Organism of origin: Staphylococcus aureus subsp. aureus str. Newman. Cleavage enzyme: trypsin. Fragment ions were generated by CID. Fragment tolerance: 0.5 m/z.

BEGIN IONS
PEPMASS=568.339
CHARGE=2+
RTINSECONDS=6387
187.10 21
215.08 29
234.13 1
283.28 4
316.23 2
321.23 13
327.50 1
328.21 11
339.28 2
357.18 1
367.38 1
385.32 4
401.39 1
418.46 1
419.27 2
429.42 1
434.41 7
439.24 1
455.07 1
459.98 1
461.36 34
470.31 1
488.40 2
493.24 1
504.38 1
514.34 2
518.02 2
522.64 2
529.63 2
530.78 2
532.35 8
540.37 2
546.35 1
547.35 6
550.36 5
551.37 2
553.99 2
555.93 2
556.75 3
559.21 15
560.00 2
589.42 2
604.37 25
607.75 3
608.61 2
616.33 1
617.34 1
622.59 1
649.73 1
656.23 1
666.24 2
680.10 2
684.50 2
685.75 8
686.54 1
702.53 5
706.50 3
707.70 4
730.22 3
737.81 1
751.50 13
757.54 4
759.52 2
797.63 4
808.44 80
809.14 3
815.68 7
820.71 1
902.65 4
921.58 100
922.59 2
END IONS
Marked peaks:
* 321.23 = y3+ +SSK
* 434.41 = y4+ +L
* 547.35 = y5+ +L
* 604.37 = y6+ +G
* 751.50 = y7+ +F
* 808.44 = y8+ +G
* 921.58 = y9+ +I
* 461.36 = y9++
* 518.02 = y10++ +L
* 215.08 = b2+ +TL
* 328.21 = b3+ +I
* 385.32 = b4+ +G
* 532.35 = b5+ +F
* 702.53 = b7+ +GL
* 815.68 = b8+ +L
* 902.65 = b9+ +S
* 514.34 = b5-H2O+
* 684.50 = b7-H2O+
* 797.63 = b8-H2O+
* 187.10 = a2+
* 559.21 = p-H2O++
* 922.59 = y9+ iso1
Possible sequences:
* TLIGFGLLSSK (confident, 99%)
PTMs: none
Theoretical neutral mass: 1134.6649 Da
Bond coverage: 9 of 10
Measured neutral mass: 1134.663 Da
Order not shown by the fragments: S10-K11